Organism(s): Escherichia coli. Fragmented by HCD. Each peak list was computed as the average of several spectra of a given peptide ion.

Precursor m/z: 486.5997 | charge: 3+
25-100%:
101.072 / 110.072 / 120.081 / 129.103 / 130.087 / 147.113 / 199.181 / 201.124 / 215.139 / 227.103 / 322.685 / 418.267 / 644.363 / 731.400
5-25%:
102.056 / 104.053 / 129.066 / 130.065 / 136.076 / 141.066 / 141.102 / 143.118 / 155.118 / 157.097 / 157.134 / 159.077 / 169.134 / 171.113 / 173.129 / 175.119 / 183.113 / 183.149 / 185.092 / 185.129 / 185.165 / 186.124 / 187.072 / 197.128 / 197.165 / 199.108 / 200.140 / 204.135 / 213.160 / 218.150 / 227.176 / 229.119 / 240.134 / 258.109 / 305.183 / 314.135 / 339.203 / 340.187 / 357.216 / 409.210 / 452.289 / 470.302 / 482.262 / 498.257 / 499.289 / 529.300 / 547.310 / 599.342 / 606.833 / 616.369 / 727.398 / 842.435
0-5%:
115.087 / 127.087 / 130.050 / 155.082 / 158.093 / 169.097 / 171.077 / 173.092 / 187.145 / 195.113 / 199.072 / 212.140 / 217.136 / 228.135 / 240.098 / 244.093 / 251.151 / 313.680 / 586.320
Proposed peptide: DLKIEQSPELSAK
Confidence in the match: 0.99
Alternative assignments: -
Elemental formula: C63H108N16O23 | From protein: Uncharacterized protein YmgD (ymgD, P0AB46)
Ions assigned:
y1+: 147.113
y2+: 218.150
y3+: 305.183
y4+: 418.267
y5+: 547.310
y6+: 644.363
y6++: 322.685
y7+: 731.400
b2+: 229.119
b3+: 357.216
b4+: 470.302
b5+: 599.342
b6+: 727.398
y1-H2O+: 129.103
y1-NH3+: 130.087
y2-H2O+: 200.140
y5-H2O+: 529.300
y6-H2O++: 313.680
y8-NH3+: 842.435
y11-NH3++: 606.833
b3-H2O+: 339.203
b3-NH3+: 340.187
b4-H2O+: 452.289
a2+: 201.124
internal SA-H2O: 141.066
internal SP-CO: 157.097
internal SA: 159.077
internal SP: 185.092
internal PE-CO: 199.108
internal PE: 227.103
internal EQ-H2O: 240.098
internal EQ: 258.109
internal SPE: 314.135
internal PELSA: 498.257
internal KIEQ: 499.289
immonium Q: 101.072
immonium E: 102.056